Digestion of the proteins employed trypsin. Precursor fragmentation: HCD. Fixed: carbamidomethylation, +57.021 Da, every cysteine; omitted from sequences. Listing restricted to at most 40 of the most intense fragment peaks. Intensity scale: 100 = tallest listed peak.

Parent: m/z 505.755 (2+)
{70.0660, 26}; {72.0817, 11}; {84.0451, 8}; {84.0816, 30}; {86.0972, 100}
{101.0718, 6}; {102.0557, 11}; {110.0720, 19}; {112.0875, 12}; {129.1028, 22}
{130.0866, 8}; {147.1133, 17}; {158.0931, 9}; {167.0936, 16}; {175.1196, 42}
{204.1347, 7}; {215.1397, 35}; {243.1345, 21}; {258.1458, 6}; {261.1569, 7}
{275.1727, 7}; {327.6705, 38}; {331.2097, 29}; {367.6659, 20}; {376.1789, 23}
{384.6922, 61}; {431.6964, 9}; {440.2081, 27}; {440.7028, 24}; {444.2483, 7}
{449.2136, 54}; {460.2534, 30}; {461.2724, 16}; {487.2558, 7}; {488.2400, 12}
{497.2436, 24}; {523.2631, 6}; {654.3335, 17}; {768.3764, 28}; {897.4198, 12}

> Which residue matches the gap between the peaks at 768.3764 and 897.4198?
Spacing 129.0434 -> glutamate (E), residue mass 129.0426.

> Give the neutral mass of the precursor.
By the relation M = (m/z − 1.00728) × 2, M is 1009.495 Da.

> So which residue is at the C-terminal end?
Arginine [R].

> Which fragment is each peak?
175.1196 -> y(1) | 460.2534 -> y(4) | 654.3335 -> y(6) | 327.6705 -> y(6)(2+) | 768.3764 -> y(7) | 384.6922 -> y(7)(2+) | 897.4198 -> y(8) | 449.2136 -> y(8)(2+) | 243.1345 -> b(2) | 158.0931 -> y(1)-NH3 | 376.1789 -> y(7)-NH3(2+) | 440.2081 -> y(8)-H2O(2+) | 440.7028 -> y(8)-NH3(2+) | 215.1397 -> a(2) | 497.2436 -> parent-NH3(2+) | 84.0451 -> imm(E-H2O) | 86.0972 -> imm(L/I) | 102.0557 -> imm(E) | 110.0720 -> imm(H) | 112.0875 -> imm(R-NH3)

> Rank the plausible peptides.
LENGHGLDR
Confidence in the match: firm, 99%

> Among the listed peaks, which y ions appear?
y1, y4, y6, y7 and y8.

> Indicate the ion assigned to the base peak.
That's imm(L/I) at m/z 86.0972, in other words the immonium ion of leucine or isoleucine.

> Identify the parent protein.
Protein piccolo (PCLO, Q9Y6V0), residues 4453 to 4461.